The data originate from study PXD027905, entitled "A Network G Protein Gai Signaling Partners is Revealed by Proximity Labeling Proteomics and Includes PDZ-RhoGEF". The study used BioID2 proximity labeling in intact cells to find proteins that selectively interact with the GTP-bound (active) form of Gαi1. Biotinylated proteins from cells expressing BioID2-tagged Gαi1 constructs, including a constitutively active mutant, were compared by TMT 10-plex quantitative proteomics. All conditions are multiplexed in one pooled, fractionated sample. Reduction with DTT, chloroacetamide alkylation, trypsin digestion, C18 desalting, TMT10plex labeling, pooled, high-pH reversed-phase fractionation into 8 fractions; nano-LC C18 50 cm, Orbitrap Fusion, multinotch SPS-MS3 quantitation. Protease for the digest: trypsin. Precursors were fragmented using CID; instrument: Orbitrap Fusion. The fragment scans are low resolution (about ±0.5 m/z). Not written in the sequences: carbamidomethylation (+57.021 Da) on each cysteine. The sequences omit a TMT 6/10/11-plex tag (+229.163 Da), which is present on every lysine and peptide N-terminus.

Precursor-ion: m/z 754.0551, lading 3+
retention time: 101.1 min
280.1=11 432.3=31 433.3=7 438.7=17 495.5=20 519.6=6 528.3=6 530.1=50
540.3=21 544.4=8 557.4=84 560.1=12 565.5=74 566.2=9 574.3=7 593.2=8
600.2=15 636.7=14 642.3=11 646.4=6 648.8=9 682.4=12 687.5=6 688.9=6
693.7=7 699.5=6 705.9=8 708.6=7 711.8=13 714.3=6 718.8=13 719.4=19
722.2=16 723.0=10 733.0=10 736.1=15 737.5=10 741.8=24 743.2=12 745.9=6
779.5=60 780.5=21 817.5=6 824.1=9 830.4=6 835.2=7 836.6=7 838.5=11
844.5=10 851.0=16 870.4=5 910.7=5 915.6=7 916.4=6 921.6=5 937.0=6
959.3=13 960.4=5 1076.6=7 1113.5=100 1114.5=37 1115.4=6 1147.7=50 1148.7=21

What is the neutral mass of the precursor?
2259.143 Da, found by subtracting 1.00728 from the m/z and multiplying the difference by 3.

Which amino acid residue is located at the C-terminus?
The residue is arginine (R).

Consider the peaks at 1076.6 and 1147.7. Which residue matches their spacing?
The gap amounts to 71.1; the matching residue is alanine (A) at residue mass 71.0.

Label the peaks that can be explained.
{"y3": 432.3, "y4": 560.1, "y10": 1113.5, "y10++": 557.4, "y11++": 593.2, "y12++": 636.7, "y14++": 741.8, "y18++": 910.7, "b3": 540.3, "b6": 779.5, "b8++": 495.5, "b9": 1076.6, "b10": 1147.7, "b10++": 574.3, "b16++": 851.0, "b10-H2O++": 565.5, "b12-H2O++": 642.3, "y8 or y19++": 959.3, "y3 M+1": 433.3, "b6 M+1": 780.5, "y10 M+1": 1114.5, "b10 M+1": 1148.7}

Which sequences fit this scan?
NPVPAAPLSAPGPCAAQPCR (confident, 99%)

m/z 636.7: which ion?
Identity of m/z 636.7: y12++ - the last 12 residues (SAPGPCAAQPCR), charge 2+.